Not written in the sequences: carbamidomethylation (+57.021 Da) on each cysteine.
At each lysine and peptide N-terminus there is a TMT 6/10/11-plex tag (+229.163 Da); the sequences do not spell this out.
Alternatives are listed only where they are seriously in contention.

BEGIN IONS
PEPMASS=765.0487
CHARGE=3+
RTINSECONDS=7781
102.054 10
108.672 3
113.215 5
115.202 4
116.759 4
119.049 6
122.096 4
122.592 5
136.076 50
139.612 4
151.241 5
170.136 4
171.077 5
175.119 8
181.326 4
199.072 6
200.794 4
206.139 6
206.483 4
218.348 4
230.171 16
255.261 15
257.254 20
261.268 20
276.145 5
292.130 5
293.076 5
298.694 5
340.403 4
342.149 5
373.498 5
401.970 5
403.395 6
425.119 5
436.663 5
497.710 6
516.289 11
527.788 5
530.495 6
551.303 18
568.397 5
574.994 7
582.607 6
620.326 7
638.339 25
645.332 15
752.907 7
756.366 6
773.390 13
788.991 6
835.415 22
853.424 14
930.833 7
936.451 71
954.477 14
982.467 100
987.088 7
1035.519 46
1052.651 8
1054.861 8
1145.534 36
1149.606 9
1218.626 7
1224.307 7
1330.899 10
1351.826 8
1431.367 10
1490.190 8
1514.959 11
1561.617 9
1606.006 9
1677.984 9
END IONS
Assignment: SSFSQSEYLVYQENQVR
Estimated confidence: 0.99
Modified residues: only the fixed ones | Intensity explained: 57% | Bonds covered: 11 of 16 | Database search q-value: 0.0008 | Observed mass: 2292.124 Da
Peak assignments: 982.467 is b7; 936.451 is y7; 136.076 is immonium Y; 1035.519 is y8; 1145.534 is b8; 638.339 is b4; 835.415 is b6-H2O; 551.303 is b3; 230.171 is cleaved tag; 645.332 is y5; 954.477 is a7; 853.424 is b6; 773.390 is y6; 516.289 is y4; 102.054 is immonium E; 175.119 is y1; 620.326 is b4-H2O; 756.366 is y6-NH3; 292.130 is internal-YQ

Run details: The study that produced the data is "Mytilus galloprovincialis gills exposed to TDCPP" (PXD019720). The specimen is from Mytilus galloprovincialis. Experimental condition: run type: fraction series; material: gills; mixed conditions: control, solvent control (acetone) and TDCPP 10 µg/L at 7 and 28 days; extract: high pH reversed-phase peptide fraction; fraction: fraction 3. The digesting enzyme was trypsin. Mass spectrometer: LTQ Orbitrap Elite.